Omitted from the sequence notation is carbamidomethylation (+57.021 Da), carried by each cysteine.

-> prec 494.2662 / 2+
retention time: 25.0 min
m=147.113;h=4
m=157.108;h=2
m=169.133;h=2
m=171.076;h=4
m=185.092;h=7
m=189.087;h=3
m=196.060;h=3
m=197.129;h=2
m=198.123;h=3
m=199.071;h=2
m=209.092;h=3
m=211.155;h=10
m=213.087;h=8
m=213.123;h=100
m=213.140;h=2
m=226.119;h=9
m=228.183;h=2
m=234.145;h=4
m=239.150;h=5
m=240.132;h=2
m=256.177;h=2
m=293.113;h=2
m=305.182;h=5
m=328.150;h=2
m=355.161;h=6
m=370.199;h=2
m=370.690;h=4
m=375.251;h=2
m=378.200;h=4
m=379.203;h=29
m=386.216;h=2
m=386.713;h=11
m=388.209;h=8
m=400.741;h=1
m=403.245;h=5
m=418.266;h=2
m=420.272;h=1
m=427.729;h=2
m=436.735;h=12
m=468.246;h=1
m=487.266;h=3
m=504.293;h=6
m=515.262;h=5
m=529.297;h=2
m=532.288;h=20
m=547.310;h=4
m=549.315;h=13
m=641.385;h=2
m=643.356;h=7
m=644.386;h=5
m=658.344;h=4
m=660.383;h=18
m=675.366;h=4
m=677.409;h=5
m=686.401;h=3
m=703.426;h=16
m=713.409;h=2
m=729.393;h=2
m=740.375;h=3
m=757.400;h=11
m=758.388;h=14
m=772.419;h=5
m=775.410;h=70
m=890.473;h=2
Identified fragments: none
Ranked matches: unknown

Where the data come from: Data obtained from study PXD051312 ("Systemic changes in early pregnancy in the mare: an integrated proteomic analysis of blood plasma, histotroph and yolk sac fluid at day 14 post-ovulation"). The sample was sourced from Equus caballus. The digesting enzyme was trypsin. Fragment ions were generated by HCD.